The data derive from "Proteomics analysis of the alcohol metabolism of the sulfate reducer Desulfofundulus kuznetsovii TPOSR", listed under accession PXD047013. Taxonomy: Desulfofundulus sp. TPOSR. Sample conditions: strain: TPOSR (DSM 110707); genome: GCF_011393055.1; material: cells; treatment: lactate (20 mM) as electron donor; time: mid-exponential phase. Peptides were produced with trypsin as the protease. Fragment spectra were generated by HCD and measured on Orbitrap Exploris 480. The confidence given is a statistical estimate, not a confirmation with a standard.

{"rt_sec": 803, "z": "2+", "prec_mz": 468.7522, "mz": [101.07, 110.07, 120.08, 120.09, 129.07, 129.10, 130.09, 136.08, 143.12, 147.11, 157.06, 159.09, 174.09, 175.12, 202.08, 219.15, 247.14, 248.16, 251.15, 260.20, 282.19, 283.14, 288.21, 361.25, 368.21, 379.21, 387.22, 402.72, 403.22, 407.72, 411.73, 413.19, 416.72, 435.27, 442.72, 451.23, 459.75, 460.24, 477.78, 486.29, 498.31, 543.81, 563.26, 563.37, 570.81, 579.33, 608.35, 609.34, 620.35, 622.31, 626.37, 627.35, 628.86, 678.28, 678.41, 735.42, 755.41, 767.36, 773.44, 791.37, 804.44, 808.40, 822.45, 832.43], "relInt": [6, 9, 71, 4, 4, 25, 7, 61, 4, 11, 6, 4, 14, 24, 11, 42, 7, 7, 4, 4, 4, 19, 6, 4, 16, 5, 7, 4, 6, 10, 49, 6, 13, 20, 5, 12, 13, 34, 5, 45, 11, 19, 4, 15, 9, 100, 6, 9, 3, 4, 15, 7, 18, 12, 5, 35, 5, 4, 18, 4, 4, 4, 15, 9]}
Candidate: NSGDKFLR
Est. probability: 99%
Theoretical neutral mass: 935.4825 Da
Precursor error: +7.9 ppm
Matched intensity: 36%
From protein: Rhodanese-related sulfurtransferase (SAMN02745219_00175, A0A1M6AJZ1)
Residues: 79-86
Precursor neutral mass: 935.490 Da
Peak identities: 175.12 = y1 | 288.21 = y2 | 435.27 = y3 | 563.37 = y4 | 282.19 = y4++ | 735.42 = y6 | 368.21 = y6++ | 822.45 = y7 | 411.73 = y7++ | 202.08 = b2 | 804.44 = y7-H2O | 402.72 = y7-H2O++ | 403.22 = y7-NH3++ | 174.09 = a2 | 459.75 = precursor-H2O++ | 460.24 = precursor-NH3++ | 120.08 = Imm-F